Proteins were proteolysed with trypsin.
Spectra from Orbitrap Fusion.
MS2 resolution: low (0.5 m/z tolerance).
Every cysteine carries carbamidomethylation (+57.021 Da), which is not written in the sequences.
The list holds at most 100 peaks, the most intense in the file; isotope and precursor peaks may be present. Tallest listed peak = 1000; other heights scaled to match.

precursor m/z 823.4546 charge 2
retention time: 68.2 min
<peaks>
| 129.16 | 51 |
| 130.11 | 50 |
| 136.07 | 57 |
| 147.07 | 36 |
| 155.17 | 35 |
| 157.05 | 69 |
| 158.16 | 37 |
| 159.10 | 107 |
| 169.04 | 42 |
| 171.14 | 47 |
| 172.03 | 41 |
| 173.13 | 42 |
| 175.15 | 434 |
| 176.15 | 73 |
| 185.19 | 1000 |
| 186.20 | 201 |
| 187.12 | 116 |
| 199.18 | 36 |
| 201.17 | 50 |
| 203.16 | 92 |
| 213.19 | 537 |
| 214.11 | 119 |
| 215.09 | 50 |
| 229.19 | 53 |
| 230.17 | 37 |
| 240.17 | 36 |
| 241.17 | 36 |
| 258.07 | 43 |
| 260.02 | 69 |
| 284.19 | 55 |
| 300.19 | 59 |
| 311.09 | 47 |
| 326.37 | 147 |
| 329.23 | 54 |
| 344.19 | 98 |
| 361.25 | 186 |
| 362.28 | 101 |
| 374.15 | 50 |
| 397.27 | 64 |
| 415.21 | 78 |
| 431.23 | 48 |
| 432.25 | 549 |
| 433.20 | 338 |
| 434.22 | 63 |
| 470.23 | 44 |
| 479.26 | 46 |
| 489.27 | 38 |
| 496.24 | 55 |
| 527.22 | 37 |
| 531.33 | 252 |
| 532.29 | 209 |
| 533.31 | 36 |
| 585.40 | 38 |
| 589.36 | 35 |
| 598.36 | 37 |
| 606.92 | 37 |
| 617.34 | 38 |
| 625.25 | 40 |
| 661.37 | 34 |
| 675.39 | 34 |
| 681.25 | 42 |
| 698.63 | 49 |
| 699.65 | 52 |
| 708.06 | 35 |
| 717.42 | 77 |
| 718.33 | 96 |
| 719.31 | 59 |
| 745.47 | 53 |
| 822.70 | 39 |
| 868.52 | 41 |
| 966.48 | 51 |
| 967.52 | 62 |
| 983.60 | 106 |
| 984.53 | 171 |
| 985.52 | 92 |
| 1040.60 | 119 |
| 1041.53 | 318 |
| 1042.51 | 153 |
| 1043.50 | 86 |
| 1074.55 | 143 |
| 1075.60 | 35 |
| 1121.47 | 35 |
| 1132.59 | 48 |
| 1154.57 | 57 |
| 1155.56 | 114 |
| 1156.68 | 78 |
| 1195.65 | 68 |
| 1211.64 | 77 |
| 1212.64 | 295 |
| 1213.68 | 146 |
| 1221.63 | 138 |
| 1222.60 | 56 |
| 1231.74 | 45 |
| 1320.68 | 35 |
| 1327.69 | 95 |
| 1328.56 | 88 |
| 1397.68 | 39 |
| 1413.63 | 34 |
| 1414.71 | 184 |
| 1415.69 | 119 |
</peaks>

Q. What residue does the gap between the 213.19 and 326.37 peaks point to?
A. The two peaks differ by 113.18; this matches leucine or isoleucine (L/I), residue mass 113.08.

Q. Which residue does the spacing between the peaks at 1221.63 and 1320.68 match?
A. Between the peaks lies a gap of 99.05, matching valine (V), for which the residue mass is 99.07.

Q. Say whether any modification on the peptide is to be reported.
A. Nope.

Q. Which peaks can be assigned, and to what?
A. 157.05 y1-H2O | 175.15 y1 | 185.19 a2 | 213.19 b2 | 326.37 b3 | 397.27 a4 | 489.27 y4 | 617.34 y5 | 717.42 y14^2 | 1074.55 y11 | 1075.60 y11 13C | 1221.63 y12 | 1222.60 y12 13C | 1320.68 y13

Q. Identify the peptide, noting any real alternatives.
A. VLLVFGGSQGAQSINR
ID confidence: 0.99
Lower-ranked matches: none found

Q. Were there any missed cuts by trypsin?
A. Missed sites: 0.

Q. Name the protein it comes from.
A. UDP-N-acetylglucosamine--N-acetylmuramyl-(pentapeptide) pyrophosphoryl-undecaprenol N-acetylglucosamine transferase (murG, A0R016), residues 207 to 222.